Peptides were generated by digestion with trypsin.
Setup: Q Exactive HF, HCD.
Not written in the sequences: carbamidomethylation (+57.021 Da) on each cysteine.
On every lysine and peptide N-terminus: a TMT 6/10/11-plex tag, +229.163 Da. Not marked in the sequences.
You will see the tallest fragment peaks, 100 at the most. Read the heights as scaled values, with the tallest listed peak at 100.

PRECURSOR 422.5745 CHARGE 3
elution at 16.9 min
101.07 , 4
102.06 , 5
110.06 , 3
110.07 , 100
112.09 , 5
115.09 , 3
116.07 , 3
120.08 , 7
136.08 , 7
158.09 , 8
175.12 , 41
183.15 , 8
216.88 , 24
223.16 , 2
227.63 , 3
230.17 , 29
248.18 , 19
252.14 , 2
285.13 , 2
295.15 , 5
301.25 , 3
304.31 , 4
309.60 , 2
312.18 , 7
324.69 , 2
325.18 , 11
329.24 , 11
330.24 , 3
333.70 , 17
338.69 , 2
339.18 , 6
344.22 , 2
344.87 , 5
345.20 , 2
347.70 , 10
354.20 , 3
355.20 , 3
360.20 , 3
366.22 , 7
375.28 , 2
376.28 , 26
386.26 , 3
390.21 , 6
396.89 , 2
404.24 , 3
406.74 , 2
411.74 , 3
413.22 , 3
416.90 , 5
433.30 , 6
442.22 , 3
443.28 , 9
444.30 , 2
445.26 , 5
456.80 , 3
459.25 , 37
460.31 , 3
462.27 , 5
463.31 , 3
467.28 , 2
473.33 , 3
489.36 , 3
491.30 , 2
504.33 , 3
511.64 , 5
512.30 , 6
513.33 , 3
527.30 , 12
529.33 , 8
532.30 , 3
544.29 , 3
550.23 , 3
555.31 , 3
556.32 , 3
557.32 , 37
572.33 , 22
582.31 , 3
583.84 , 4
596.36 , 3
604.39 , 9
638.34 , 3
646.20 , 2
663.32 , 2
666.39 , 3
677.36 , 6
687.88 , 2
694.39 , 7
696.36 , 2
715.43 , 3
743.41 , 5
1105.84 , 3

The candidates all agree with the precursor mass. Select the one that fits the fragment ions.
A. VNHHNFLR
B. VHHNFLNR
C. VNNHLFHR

Which one? C, VNNHLFHR.

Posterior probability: 99%
Annotated peaks:
imm. H: 110.07
imm. R-NH3: 112.09
imm. F: 120.08
y1-NH3: 158.09
y1: 175.12
intact tag: 230.17
int. FH: 285.13
y2-NH3: 295.15
a1: 301.25
y2: 312.18
b1: 329.24
b4-H2O^2: 338.69
b4-NH3^2: 339.18
b4^2: 347.70
y5^2: 355.20
b5^2: 404.24
precursor-NH3^3: 416.90
y3-NH3: 442.22
b2: 443.28
y3: 459.25
a3: 529.33
y4-NH3: 555.31
b3: 557.32
y4: 572.33
a4: 666.39
b4-NH3: 677.36
b4: 694.39